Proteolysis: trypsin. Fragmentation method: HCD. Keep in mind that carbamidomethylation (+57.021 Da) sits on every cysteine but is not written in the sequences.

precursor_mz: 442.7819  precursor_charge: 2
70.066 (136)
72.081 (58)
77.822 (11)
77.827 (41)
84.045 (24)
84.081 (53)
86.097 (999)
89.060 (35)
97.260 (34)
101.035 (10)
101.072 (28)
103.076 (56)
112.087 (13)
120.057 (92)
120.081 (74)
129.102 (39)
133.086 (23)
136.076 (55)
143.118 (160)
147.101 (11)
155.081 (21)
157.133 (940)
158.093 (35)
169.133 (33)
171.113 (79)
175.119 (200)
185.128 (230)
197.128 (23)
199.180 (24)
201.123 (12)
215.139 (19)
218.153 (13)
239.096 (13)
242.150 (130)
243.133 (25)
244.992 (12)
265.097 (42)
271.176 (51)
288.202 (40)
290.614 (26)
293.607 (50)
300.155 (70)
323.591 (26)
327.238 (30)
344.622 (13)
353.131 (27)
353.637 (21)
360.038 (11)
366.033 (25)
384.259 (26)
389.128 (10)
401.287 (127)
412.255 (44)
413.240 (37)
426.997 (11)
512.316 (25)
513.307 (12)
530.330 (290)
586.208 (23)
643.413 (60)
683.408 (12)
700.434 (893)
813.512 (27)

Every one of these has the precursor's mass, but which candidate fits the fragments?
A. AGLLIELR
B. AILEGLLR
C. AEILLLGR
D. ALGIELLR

ALGIELLR, choice D. Matches (b and y ions) = 6 for A, 6 for B, 2 for C and 9 for D.

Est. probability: 0.99
Peak annotations:
m/z 175.119: y1
m/z 288.202: y2
m/z 401.287: y3
m/z 530.330: y4
m/z 643.413: y5
m/z 700.434: y6
m/z 813.512: y7
m/z 185.128: b2
m/z 242.150: b3
m/z 158.093: y1-NH3
m/z 271.176: y2-NH3
m/z 384.259: y3-NH3
m/z 512.316: y4-H2O
m/z 513.307: y4-NH3
m/z 683.408: y6-NH3
m/z 157.133: a2
m/z 143.118: int. LG-CO
m/z 171.113: int. LG
m/z 215.139: int. IE-CO
m/z 243.133: int. IE
m/z 300.155: int. GIE
m/z 413.240: int. LGIE
m/z 84.045: Imm-E-H2O
m/z 86.097: Imm-L/I
m/z 112.087: Imm-R-NH3